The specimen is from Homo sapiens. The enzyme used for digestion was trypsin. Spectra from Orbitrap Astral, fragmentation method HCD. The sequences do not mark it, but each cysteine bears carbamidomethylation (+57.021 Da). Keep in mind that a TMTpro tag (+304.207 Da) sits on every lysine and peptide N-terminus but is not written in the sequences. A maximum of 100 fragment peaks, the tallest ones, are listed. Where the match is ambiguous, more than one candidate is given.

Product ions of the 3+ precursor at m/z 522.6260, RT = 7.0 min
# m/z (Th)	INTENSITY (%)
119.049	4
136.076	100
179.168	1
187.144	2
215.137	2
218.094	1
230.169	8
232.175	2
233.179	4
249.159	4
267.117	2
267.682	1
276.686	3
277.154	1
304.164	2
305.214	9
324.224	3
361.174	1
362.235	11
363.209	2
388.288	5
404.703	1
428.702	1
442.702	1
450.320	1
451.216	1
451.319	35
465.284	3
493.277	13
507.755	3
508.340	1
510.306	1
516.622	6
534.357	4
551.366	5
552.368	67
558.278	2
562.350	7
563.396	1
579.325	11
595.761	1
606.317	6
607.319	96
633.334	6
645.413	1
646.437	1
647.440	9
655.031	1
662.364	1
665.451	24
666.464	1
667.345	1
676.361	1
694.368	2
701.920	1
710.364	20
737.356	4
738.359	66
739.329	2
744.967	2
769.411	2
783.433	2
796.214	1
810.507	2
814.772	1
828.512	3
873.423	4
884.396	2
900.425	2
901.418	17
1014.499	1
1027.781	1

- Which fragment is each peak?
  y1 +K 451.32, y2 +T 552.37, y2 2+ 276.69, y3 +L 665.45, y4 +Y 828.51, b1 +G 362.24, b2 +M 493.28, b3 +N 607.32, b4 +M 738.36, b5 +Y 901.42, b6 +L 1014.50, y2-H2O 534.36, y2-H2O 2+ 267.68, y3-H2O 647.44, y3-H2O 2+ 324.22, y4-H2O 810.51, b5-NH3 884.40, a2 465.28, a3 579.33, a4 710.36, a5 873.42, precursor-H2O 3+ 516.62, precursor 2+ 783.43, LT-CO internal 187.14, LT internal 215.14, YL-CO internal 249.16, YL internal 277.15, imm Y 136.08, cleaved tag 305.21

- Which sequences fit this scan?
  {"GMNMYLTK": "almost certain, 99%"}

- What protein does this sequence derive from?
  Puromycin-sensitive aminopeptidase-like protein (NPEPPSL1, A6NEC2), residues 460 to 467 (shared; other genes: 1).

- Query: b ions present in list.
  b1, b2, b3, b4, b5 and b6.

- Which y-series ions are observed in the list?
  y1, y2, y3 and y4.